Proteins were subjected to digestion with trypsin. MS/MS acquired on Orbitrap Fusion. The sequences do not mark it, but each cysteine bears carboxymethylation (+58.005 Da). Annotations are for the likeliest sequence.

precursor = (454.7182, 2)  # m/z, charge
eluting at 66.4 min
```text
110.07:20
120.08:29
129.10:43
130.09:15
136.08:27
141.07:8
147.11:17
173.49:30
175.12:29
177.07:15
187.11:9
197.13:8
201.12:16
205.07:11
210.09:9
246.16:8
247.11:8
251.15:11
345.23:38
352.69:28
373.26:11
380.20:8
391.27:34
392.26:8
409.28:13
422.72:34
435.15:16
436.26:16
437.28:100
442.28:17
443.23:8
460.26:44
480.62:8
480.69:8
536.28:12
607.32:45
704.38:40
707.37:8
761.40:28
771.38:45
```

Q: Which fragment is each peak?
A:
- y1 +R, 175.12
- y2 +A, 246.16
- y3 +V, 345.23
- y4 +D, 460.26
- y5 +F, 607.32
- y6 +P, 704.38
- y6^2, 352.69
- y7 +G, 761.40
- b2 +M[+15.9949]G, 205.07
- y4-17, 443.23
- b2-64, 141.07
- a2, 177.07
- precursor-64^2, 422.72
- F immonium, 120.08

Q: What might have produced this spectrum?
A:
#1 M[+15.9949]GPFDVAR (very strong, 99%)